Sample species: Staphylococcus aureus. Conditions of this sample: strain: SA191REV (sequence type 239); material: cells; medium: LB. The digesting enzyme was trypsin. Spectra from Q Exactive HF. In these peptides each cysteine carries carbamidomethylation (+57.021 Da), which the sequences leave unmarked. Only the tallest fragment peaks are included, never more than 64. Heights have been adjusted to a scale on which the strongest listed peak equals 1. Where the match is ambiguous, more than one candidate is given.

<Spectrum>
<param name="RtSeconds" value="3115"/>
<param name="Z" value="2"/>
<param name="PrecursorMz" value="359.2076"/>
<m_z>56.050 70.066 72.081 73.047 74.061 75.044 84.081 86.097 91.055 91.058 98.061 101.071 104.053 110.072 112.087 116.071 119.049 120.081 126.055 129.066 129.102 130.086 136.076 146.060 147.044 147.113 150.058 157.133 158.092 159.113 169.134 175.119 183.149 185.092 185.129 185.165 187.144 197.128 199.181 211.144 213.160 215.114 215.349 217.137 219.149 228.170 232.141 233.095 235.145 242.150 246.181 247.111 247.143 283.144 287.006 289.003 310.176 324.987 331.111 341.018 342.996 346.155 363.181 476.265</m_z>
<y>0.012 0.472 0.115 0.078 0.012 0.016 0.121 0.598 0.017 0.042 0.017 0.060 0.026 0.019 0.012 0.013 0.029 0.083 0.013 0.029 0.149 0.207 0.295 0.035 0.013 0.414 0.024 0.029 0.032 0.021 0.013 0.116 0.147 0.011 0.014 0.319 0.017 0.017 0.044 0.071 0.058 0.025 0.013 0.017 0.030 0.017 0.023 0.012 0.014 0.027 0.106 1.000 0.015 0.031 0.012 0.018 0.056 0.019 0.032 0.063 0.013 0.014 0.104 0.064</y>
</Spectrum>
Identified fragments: 86.10 imm L/I; 101.07 a(2); 104.05 imm M; 112.09 imm R-NH3; 129.07 b(2); 158.09 y(1)-NH3; 175.12 y(1); 215.11 y(2)-NH3; 232.14 y(2); 242.15 b(3); 346.16 y(3)-NH3; 363.18 y(3); 476.27 y(4)
Assignment: GALIMGR
P(correct): 0.95
Mods: none
Molecular formula: C30H56N10O8S
Backbone bonds with an ion: 5 of 6
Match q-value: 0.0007
Neutral mass: 716.401 Da
Order not shown by the fragments: G1-A2